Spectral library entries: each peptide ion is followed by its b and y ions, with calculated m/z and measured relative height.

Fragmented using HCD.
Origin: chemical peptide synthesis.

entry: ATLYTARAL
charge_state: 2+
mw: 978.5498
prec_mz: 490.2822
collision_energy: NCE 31
MZ: [132.102, 173.092, 286.176, 359.240, 430.277, 531.325, 694.388, 807.472, 908.520]
abundance: [2, 15, 1, 3, 16, 71, 100, 42, 3]
ion: ["y1", "b2", "b3", "y3", "y4", "y5", "y6", "y7", "y8"]

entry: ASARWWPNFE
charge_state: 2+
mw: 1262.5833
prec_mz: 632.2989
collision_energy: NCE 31
MZ: [148.060, 159.076, 295.129, 379.690, 386.215, 409.172, 428.217, 485.238, 506.225, 558.772, 572.294, 692.304, 758.373, 855.426, 969.469, 1105.521, 1116.537]
abundance: [14, 2, 36, 4, 11, 3, 6, 6, 40, 8, 14, 3, 100, 1, 43, 1, 3]
ion: ["y1", "b2", "y2", "b6^2", "b4", "y3", "b7^2", "b8^2", "y4", "b9^2", "b5", "y5", "b6", "b7", "b8", "y8", "b9"]

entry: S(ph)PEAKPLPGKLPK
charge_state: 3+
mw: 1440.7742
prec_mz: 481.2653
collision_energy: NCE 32
MZ: [147.113, 244.166, 265.058, 320.213, 357.250, 394.101, 485.345, 489.329, 524.847, 542.366, 589.369, 637.895, 639.419, 752.503, 849.556, 977.651, 1048.688]
abundance: [11, 36, 2, 67, 9, 2, 3, 6, 10, 22, 11, 16, 100, 3, 34, 1, 1]
ion: ["y1", "y2", "b2", "y6^2", "y3", "b3", "y4", "y9^2", "y10^2", "y5", "y11^2", "y12^2", "y6", "y7", "y8", "y9", "y10"]

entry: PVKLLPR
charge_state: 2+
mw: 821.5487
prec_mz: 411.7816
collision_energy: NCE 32
MZ: [175.119, 197.128, 272.172, 313.721, 325.223, 363.255, 385.256, 438.307, 498.340, 626.435, 725.503]
abundance: [6, 14, 12, 12, 2, 4, 19, 3, 57, 100, 29]
ion: ["y1", "b2", "y2", "y5^2", "b3", "y6^2", "y3", "b4", "y4", "y5", "y6"]

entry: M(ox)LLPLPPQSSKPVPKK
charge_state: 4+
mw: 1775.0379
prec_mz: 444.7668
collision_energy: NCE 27
MZ: [147.113, 261.127, 275.208, 284.694, 365.889, 372.261, 374.211, 398.240, 435.774, 468.285, 471.264, 499.803, 548.330, 568.382, 584.348, 596.856, 870.541, 998.599]
abundance: [11, 15, 1, 2, 2, 14, 47, 40, 3, 2, 23, 6, 100, 6, 28, 96, 6, 1]
ion: ["y1", "b2", "y2", "y5^2", "y10^3", "y3", "b3", "y11^3", "y8^2", "y13^3", "b4", "y9^2", "y10^2", "y5", "b5", "y11^2", "y8", "y9"]

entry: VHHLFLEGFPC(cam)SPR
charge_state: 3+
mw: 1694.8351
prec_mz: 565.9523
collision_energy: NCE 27
MZ: [237.135, 272.172, 308.647, 317.677, 359.204, 374.194, 374.219, 382.181, 438.740, 467.251, 487.278, 519.234, 540.785, 616.287, 634.346, 747.430, 763.356, 820.377, 876.473, 933.494, 949.420, 1080.562]
abundance: [2, 1, 68, 3, 5, 4, 4, 5, 8, 19, 7, 12, 10, 100, 14, 7, 3, 17, 7, 26, 6, 9]
ion: ["b2", "y2", "y5^2", "b5^2", "y3", "b3", "b6^2", "y6^2", "b7^2", "b8^2", "b4", "y4", "b9^2", "y5", "b5", "b6", "y6", "y7", "b7", "b8", "y8", "b9"]

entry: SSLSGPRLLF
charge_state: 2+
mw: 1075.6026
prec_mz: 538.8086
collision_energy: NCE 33
MZ: [166.086, 175.071, 279.170, 288.155, 343.185, 375.187, 645.408, 685.363, 702.430, 789.462, 798.447, 902.546, 911.531, 989.578]
abundance: [15, 12, 4, 4, 1, 3, 20, 6, 44, 100, 9, 21, 9, 2]
ion: ["y1", "b2", "y2", "b3", "b7^2", "b4", "y5", "b7", "y6", "y7", "b8", "y8", "b9", "y9"]

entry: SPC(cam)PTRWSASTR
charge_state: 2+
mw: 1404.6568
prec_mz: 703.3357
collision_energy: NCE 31
MZ: [175.119, 185.092, 276.167, 345.123, 363.199, 521.268, 531.278, 611.293, 616.280, 659.820, 699.324, 707.347, 885.404, 972.436, 1043.473, 1061.549, 1130.505, 1231.552]
abundance: [100, 18, 9, 33, 10, 13, 37, 22, 10, 16, 15, 38, 4, 4, 17, 5, 13, 31]
ion: ["y1", "b2", "y2", "b3", "y3", "y5", "y9^2", "y10^2", "b11^2", "y11^2", "b6", "y6", "b7", "b8", "b9", "y9", "b10", "b11"]

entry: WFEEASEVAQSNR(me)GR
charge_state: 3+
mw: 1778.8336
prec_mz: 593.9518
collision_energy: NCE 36
MZ: [175.119, 232.140, 334.155, 366.199, 401.718, 451.252, 463.198, 515.773, 559.289, 594.808, 659.329, 723.850, 731.391, 797.384, 802.428, 901.496]
abundance: [2, 2, 6, 2, 5, 14, 1, 7, 24, 44, 46, 100, 1, 70, 5, 1]
ion: ["y1", "y2", "b2", "y6^2", "y7^2", "y8^2", "b3", "y9^2", "y10^2", "y11^2", "y12^2", "y13^2", "y6", "y14^2", "y7", "y8"]